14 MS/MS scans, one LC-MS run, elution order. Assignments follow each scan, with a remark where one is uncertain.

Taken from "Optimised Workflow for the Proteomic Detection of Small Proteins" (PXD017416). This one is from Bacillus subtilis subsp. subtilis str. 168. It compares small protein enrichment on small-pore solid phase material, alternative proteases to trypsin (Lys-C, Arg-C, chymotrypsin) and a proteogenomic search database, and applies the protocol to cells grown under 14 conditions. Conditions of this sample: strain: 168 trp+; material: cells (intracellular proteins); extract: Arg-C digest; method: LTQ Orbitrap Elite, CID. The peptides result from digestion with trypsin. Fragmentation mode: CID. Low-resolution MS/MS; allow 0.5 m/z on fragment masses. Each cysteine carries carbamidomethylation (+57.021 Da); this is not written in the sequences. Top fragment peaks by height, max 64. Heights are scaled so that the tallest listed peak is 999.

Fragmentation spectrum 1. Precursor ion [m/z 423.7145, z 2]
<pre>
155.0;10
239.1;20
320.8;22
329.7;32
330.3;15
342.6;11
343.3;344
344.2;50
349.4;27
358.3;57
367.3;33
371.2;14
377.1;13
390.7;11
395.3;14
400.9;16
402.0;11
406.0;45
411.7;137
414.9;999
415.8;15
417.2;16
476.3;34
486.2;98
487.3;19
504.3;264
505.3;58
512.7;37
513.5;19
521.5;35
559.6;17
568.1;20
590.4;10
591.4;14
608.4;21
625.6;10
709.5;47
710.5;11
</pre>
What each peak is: 343.3 y4; 608.4 y6; 709.5 y7; 239.1 b2; 367.3 b3; 504.3 b4; 329.7 b6^2+; 486.2 b4-18; 476.3 a4; 414.9 parent-18^2+; 505.3 b4 M+1; 710.5 y7 M+1
Proposed sequence: HTQHPGGL - 99%

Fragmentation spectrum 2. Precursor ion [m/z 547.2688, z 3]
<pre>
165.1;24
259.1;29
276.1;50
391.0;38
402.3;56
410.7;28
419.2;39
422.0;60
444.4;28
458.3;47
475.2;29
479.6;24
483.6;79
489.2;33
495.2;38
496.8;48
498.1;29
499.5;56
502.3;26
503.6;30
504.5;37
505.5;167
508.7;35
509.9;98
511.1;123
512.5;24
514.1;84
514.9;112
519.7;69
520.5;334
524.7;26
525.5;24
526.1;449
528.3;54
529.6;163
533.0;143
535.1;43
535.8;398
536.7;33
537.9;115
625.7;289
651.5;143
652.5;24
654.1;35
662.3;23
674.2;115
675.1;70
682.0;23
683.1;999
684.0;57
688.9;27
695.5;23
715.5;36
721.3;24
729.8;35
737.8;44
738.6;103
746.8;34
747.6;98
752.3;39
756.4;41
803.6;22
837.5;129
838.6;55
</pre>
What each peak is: 651.5 y5; 837.5 y6; 533.0 y8^2+; 625.7 y10^2+; 803.6 b7; 747.6 b12^2+; 683.1 y11^2+ or b11^2+; 738.6 b12-18^2+ or y12-17^2+; 652.5 y5 M+1; 838.6 y6 M+1
Proposed sequence: M[Oxidation]QN[Deamidated]GKVKWFNNEK - 90%; M[Oxidation]Q[Deamidated]NGKVKWFNNEK - 5%

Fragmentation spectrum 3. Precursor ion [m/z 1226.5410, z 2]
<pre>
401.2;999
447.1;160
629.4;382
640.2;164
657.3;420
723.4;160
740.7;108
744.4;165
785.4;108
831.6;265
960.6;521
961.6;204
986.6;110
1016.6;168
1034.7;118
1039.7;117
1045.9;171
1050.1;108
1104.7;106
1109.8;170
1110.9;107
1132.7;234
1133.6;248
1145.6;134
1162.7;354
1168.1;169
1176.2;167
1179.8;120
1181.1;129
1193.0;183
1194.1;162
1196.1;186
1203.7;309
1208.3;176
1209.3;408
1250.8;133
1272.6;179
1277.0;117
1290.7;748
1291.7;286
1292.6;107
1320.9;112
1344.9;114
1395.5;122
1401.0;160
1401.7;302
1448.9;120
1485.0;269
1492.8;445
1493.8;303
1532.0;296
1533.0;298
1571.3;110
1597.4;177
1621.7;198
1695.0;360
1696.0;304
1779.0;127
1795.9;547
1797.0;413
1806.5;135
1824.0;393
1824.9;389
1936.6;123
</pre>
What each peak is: 401.2 y3; 629.4 y5; 744.4 y6; 831.6 y7; 960.6 y8; 1132.7 y10; 1203.7 y11; 1290.7 y12; 1532.0 y14; 1695.0 y15; 1795.9 y16; 657.3 b6; 1034.7 b9; 1162.7 b10; 1320.9 b12; 1492.8 b14; 1824.0 b17; 1401.7 y13-17; 1779.0 y16-17; 1016.6 b9-18; 1145.6 b10-17; 961.6 y8 M+1; 1291.7 y12 M+1; 1493.8 b14 M+1; 1533.0 y14 M+1; 1696.0 y15 M+1; 1797.0 y16 M+1; 1824.9 b17 M+1
Proposed sequence: [Delta:H(2)C(2)]-KGDSQDTYLQSAGDESDLDPER - 50%

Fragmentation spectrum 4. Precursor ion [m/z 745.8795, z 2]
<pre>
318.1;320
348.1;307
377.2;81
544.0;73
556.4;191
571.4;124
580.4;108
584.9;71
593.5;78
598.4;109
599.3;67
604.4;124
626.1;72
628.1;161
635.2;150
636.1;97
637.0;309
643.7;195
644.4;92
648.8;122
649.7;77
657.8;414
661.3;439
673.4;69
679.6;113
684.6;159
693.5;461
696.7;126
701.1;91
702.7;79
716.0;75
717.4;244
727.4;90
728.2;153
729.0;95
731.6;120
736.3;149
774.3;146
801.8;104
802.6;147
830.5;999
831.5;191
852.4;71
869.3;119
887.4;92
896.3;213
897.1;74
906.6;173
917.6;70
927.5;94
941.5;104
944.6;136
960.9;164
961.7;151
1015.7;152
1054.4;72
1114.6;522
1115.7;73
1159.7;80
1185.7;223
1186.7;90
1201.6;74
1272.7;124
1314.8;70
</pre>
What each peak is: 377.2 y4; 661.3 y7; 774.3 y8; 887.4 y9; 604.4 b5; 717.4 b6; 830.5 b7; 944.6 b8; 1015.7 b9; 1114.6 b10; 1185.7 b11; 593.5 b11^2+; 1314.8 b12; 657.8 b12^2+; 693.5 b13^2+; 927.5 b8-17; 831.5 b7 M+1; 1115.7 b10 M+1; 1186.7 b11 M+1
Proposed sequence: MNKTELINAVAEAS - 99%

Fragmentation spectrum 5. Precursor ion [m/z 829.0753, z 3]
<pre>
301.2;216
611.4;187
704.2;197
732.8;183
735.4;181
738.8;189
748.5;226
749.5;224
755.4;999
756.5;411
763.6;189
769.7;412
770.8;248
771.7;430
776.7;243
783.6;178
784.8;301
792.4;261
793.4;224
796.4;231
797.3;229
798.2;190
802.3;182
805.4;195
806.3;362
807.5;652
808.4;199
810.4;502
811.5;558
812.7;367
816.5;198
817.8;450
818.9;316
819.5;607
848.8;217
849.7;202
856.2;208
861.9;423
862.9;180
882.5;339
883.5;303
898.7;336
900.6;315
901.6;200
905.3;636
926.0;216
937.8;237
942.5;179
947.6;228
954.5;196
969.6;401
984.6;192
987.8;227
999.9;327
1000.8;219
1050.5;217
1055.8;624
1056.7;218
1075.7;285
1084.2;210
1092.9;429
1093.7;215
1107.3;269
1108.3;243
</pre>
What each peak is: 301.2 y3; 748.5 y7; 819.5 y8; 947.6 y9; 1075.7 y10; 937.8 y18^2+; 1055.8 y20^2+; 611.4 b5; 898.7 b8; 969.6 b9; 769.7 b14^2+; 999.9 b18^2+; 1092.9 b20^2+
Proposed sequence: M[Oxidation]NIHVTDAAKQALQQAFDANPGK isolated at M+1 - 85%; M[Oxidation]NIHVTDAAKQ[Deamidated]ALQQAFDANPGK - 10%

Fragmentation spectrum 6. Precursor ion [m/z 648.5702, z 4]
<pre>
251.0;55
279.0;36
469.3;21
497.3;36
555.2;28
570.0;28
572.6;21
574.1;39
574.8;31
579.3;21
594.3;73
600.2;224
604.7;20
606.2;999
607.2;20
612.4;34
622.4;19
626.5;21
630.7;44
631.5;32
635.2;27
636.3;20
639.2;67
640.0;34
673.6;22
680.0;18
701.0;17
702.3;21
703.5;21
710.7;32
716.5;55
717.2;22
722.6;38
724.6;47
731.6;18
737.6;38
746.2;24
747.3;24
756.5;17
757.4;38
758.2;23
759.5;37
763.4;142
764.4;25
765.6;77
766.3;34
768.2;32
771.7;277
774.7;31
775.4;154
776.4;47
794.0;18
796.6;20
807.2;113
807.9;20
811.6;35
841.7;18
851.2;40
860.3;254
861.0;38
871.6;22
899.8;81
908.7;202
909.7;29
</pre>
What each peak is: 860.3 y16^2+; 908.7 y17^2+; 606.2 y17^3+; 279.0 b2; 555.2 b4; 775.4 b6; 899.8 y17-18^2+; 600.2 y17-18^3+; 771.7 y21^3+ or b21^3+; 776.4 b6 M+1
Proposed sequence: DYFEGYPPSSPSFAILKDGKIMK isolated at M+1 - 90%

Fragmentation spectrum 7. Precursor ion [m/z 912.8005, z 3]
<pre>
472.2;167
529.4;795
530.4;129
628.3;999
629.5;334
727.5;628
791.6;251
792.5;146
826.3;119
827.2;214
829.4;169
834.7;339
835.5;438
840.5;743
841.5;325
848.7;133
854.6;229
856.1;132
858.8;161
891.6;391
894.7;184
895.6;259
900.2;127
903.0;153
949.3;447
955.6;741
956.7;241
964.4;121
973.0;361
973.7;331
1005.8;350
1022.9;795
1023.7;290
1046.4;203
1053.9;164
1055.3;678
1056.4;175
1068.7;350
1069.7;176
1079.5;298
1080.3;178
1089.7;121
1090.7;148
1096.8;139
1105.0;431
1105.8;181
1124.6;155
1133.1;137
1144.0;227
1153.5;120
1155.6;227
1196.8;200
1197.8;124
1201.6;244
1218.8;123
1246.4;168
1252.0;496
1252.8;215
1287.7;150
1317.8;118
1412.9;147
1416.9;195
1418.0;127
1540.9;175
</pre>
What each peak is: 472.2 y4; 529.4 y5; 628.3 y6; 727.5 y7; 840.5 y8; 955.6 y9; 1068.7 y10; 1196.8 y11; 791.6 y14^2+; 827.2 y15^2+; 973.0 y17^2+; 1022.9 y18^2+; 1079.5 y19^2+; 1144.0 y20^2+; 1201.6 y21^2+; 1252.0 y22^2+; 858.8 y23^3+; 1155.6 b10; 1540.9 b13; 891.6 b15^2+; 949.3 b16^2+; 1005.8 b17^2+; 1055.3 b18^2+; 1105.0 b19^2+; 1133.1 b20^2+; 1246.4 b22^2+; 834.7 b14^2+ or y22^3+; 530.4 y5 M+1; 629.5 y6 M+1; 841.5 y8 M+1; 956.7 y9 M+1; 1069.7 y10 M+1; 1197.8 y11 M+1
Proposed sequence: YATDQ[Deamidated]IVEYAKEKQIDLVVGPEAR - 80%

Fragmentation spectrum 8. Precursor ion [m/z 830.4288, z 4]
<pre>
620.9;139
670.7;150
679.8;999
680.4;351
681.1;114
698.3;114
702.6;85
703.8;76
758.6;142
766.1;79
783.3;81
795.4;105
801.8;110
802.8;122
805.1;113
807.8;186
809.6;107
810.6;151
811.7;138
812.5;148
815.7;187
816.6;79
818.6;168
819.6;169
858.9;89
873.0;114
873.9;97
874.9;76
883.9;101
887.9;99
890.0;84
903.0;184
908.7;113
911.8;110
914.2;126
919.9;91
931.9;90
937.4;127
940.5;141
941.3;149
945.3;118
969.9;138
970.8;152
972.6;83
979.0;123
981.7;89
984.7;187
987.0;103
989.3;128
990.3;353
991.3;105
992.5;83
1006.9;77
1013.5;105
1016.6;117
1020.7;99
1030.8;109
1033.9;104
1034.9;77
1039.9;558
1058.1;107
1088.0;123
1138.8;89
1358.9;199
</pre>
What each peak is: 702.6 y6; 1016.6 y9; 990.3 y18^2+; 1039.9 y19^2+; 812.5 b8; 620.9 b13^2+; 858.9 b17^2+; 1088.0 b22^2+; 1358.9 b27^2+
Proposed sequence: SIALDLAKSGANVVVN[Deamidated]YSGNEAKANEVVDEIK - 40%; SIALDLAKSGAN[Deamidated]VVVNYSGNEAKANEVVDEIK - 20%; SIALDLAKSGANVVVNYSGN[Deamidated]EAKANEVVDEIK - 20%; SIALDLAKSGANVVVNYSGNEAKANEVVDEIK isolated at M+1 - 5%

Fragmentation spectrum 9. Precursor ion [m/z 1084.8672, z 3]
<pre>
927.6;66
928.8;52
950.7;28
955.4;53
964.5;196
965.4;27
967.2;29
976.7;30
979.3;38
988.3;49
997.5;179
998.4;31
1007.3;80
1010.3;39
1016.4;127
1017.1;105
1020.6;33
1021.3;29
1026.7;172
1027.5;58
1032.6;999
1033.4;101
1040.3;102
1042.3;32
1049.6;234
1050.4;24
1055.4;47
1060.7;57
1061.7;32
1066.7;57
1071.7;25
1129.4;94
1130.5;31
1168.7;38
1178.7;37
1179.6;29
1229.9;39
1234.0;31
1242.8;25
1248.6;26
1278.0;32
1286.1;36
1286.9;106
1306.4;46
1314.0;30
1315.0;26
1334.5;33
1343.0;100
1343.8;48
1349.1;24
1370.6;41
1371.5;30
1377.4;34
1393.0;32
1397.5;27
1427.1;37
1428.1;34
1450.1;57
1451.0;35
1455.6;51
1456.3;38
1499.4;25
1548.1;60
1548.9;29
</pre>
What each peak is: 927.6 y9; 1168.7 y11; 1129.4 y21^2+; 1286.9 y24^2+; 1343.0 y25^2+; 1032.6 y29^3+; 1049.6 b30^3+; 1026.7 y29-18^3+; 1033.4 b20-18^2+
Proposed sequence: GVPVDVIN[Deamidated]TVHYGTCNGAEVLKSAEQLGHVS isolated at M+1 - 75%; GVPVDVINTVHYGTCNGAEVLKSAEQ[Deamidated]LGHVS isolated at M+1 - 5%; GVPVDVIN[Deamidated]TVHYGTCN[Deamidated]GAEVLKSAEQLGHVS - 5%

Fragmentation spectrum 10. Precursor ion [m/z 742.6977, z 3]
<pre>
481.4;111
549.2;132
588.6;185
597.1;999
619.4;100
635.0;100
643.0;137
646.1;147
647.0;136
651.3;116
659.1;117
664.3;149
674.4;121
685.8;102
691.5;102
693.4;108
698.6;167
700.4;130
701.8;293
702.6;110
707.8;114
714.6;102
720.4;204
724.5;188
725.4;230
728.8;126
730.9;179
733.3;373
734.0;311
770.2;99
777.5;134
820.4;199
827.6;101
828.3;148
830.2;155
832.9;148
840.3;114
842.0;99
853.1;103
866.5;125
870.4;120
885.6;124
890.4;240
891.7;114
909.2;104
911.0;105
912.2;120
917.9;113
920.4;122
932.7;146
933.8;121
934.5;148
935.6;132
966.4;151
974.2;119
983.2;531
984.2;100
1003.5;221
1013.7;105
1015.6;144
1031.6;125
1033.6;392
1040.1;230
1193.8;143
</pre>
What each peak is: 820.4 y7; 597.1 y10^2+; 934.5 b8; 1033.6 b9; 1040.1 b18^2+; 691.5 y6 or b6; 832.9 y14^2+ or b14^2+; 983.2 b17^2+ or y8
Proposed sequence: IFVTTEGWVPIYEKDSVNQ[Deamidated] - 60%; IFVTTEGWVPIYEKDSVN[Deamidated]Q - 35%

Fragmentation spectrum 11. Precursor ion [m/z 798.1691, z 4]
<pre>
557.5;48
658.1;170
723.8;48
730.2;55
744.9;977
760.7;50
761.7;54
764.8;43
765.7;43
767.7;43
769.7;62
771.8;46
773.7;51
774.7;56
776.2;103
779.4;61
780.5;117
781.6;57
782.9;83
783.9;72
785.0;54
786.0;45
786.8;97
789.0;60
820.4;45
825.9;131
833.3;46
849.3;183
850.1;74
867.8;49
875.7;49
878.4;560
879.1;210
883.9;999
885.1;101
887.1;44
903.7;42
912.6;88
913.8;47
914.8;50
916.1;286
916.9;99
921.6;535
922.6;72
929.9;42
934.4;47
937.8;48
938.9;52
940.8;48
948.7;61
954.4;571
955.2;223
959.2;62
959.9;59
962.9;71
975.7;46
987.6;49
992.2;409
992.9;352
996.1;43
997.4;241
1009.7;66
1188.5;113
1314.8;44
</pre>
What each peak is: 782.9 y14^2+; 912.6 b9; 878.4 b24^3+; 913.8 b9 M+1
Proposed sequence: N[Deamidated]TLDISAVPILKQETHLPVFVDVTHSTGR isolated at M+1 - 30%; NTLDISAVPILKQ[Deamidated]ETHLPVFVDVTHSTGR isolated at M+1 - 10%; N[Deamidated]TLDISAVPILKQ[Deamidated]ETHLPVFVDVTHSTGR - 10%

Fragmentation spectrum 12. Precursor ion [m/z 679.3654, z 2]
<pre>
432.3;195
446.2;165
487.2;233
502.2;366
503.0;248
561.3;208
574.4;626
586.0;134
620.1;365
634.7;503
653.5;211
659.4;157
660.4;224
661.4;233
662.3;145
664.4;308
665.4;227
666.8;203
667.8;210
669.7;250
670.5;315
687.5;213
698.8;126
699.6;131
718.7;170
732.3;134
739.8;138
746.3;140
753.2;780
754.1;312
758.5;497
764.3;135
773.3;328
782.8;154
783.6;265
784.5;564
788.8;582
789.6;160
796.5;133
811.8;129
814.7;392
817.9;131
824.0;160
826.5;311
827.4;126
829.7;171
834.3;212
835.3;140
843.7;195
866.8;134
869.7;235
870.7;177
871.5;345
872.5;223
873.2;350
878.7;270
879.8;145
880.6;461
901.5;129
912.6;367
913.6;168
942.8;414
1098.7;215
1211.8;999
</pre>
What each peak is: 446.2 y3; 574.4 y4; 687.5 y5; 758.5 y6; 871.5 y7; 487.2 b4; 784.5 b7; 912.6 b8; 1098.7 b9; 1211.8 b10; 670.5 parent-18^2+; 872.5 y7 M+1; 913.6 b8 M+1
Proposed sequence: IDEELALKWLQ - 99%

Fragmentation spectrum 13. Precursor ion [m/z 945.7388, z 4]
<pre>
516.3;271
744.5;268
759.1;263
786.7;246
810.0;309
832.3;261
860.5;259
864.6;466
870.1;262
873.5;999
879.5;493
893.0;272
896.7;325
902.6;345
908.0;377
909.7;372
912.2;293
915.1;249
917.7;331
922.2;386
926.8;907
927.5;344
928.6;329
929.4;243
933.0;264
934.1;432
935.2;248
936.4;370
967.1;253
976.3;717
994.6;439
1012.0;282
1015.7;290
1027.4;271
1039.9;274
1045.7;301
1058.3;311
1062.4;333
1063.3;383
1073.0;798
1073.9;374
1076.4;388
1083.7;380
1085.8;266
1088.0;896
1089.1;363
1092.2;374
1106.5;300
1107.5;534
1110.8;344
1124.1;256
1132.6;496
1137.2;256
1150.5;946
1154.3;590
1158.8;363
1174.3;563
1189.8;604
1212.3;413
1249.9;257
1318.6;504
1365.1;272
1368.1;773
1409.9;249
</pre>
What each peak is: 516.3 y5; 744.5 y7; 873.5 y8; 1045.7 y10; 915.1 y17^2+; 1318.6 b25^2+; 1368.1 b26^2+; 1027.4 y10-18; 1124.1 b22-18^2+; 1409.9 b27-18^2+; 1012.0 b20^2+ or y19-18^2+
Proposed sequence: LN[Deamidated]GGAM[Oxidation]RVPTPN[Deamidated]VSLVDLVAELNQEVTAEEVNAALK - 35%; LN[Deamidated]GGAM[Oxidation]RVPTPNVSLVDLVAELNQEVTAEEVNAALK isolated at M+1 - 25%; LN[Deamidated]GGAM[Oxidation]RVPTPNVSLVDLVAELNQ[Deamidated]EVTAEEVNAALK - 10%; LN[Deamidated]GGAM[Oxidation]RVPTPNVSLVDLVAELN[Deamidated]QEVTAEEVNAALK - 5%

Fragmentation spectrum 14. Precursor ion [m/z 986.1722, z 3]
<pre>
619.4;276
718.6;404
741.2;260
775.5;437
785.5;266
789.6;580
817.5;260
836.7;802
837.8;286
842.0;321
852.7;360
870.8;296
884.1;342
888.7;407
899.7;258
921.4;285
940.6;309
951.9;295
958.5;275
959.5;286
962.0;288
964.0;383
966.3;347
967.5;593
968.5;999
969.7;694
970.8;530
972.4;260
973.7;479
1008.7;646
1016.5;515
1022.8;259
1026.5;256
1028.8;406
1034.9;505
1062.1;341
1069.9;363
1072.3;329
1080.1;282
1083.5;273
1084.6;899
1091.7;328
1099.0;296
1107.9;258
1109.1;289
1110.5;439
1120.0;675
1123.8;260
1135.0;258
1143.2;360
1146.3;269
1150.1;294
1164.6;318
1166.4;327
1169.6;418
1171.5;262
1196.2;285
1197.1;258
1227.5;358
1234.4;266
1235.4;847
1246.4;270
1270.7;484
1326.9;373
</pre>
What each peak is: 619.4 y5; 718.6 y6; 789.6 y7; 888.7 y8; 959.5 y9; 1016.5 y10; 1143.2 y22^2+; 967.5 y28^3+; 785.5 b8; 1084.6 b22^2+; 1169.6 b24^2+; 1235.4 b25^2+; 1270.7 b26^2+
Proposed sequence: GGVIMDVIN[Deamidated]AEQAKIAEEAGAVAVMALER - 75%; GGVIMDVINAEQ[Deamidated]AKIAEEAGAVAVMALER - 10%